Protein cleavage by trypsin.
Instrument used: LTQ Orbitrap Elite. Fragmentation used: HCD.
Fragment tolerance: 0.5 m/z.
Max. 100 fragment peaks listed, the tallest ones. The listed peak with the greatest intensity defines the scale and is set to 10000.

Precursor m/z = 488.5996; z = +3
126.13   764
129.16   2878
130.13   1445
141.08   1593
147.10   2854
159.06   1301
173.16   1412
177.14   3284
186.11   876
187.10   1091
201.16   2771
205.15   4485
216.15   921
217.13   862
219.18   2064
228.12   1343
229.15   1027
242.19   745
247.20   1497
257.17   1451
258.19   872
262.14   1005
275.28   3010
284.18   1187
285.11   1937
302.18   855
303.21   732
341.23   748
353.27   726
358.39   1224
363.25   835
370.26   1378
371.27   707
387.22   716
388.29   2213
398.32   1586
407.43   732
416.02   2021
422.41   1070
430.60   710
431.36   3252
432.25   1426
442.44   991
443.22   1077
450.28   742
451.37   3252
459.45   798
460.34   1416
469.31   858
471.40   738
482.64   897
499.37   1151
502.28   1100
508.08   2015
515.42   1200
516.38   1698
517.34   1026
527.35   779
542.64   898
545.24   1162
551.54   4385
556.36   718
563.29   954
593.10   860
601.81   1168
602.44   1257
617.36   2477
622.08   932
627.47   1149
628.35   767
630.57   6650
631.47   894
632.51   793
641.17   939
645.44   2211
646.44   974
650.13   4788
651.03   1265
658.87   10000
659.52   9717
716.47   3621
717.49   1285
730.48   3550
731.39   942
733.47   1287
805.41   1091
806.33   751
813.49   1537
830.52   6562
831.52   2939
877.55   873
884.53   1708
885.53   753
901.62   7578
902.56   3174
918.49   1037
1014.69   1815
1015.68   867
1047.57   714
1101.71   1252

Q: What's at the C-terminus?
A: That is lysine (K).

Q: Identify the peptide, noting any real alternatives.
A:
1. FGGTSLANAEQIKK	secure

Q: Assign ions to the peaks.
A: {"129.16": "y1-H2O", "147.10": "y1", "177.14": "a2", "187.10": "b2-H2O", "205.15": "b2", "262.14": "b3", "275.28": "y2", "363.25": "b4", "388.29": "y3", "416.02": "y7²⁺", "450.28": "b5", "451.37": "y8²⁺", "482.64": "parent-H2O³⁺", "508.08": "y9²⁺", "516.38": "y4", "551.54": "y10²⁺", "563.29": "b6", "601.81": "y11²⁺", "627.47": "y5-H2O", "630.57": "y12²⁺", "645.44": "y5", "646.44": "y5 iso1", "658.87": "y13²⁺", "659.52": "b13²⁺", "716.47": "y6", "717.49": "y6 iso1", "813.49": "y7-NH3", "830.52": "y7", "831.52": "y7 iso1", "884.53": "y8-NH3", "885.53": "y8-NH3 iso1", "901.62": "y8", "902.56": "y8 iso1", "1014.69": "y9", "1015.68": "y9 iso1", "1101.71": "y10"}

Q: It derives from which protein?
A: Aspartokinase (Ccel_0528, B8I6L8, Ruminiclostridium cellulolyticum), residues 6 to 19.

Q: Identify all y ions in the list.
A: y1, y2, y3, y4, y5, y6, y7, y8, y9, y10, y11, y12 and y13.